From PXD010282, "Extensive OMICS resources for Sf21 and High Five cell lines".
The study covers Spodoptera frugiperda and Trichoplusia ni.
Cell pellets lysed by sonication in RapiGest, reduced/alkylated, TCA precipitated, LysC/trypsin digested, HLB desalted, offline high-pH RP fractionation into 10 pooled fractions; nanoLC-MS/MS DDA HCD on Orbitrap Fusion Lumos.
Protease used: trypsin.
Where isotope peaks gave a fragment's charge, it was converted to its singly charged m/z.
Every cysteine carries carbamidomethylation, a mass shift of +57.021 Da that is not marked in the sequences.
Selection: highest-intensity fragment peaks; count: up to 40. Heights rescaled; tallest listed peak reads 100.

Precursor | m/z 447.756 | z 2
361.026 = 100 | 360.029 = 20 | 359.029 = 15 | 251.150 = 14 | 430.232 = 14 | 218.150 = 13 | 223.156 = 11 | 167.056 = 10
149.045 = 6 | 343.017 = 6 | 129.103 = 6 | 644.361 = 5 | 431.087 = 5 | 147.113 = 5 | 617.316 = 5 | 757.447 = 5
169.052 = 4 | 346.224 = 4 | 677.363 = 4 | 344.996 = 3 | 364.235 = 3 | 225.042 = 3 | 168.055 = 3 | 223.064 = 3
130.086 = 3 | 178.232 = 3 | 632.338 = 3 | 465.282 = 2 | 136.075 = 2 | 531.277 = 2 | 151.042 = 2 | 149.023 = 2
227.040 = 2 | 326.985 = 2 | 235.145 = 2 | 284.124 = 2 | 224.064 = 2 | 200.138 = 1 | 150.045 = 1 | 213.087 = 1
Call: HLLTPDAK - 99%
Chemical formula: C40H67N11O12
Intensity explained: 32%
Backbone bonds with an ion: 6 of 7
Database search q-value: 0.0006
From protein: Aconitate hydratase, mitochondrial (LOC113494725, A0A7E5VL02)
Protein positions: 330-337
Residues whose order the peaks leave open: P5-D6
Fragment annotation:
b2: 251.150
y4: 430.232
y2: 218.150
a2: 223.156
y1-18: 129.103
y6: 644.361
y1: 147.113
y7: 757.447
b3-18: 346.224
b6: 677.363
b3: 364.235
y1-17: 130.086
b4: 465.282
y5: 531.277
int(PDA): 284.124
y2-18: 200.138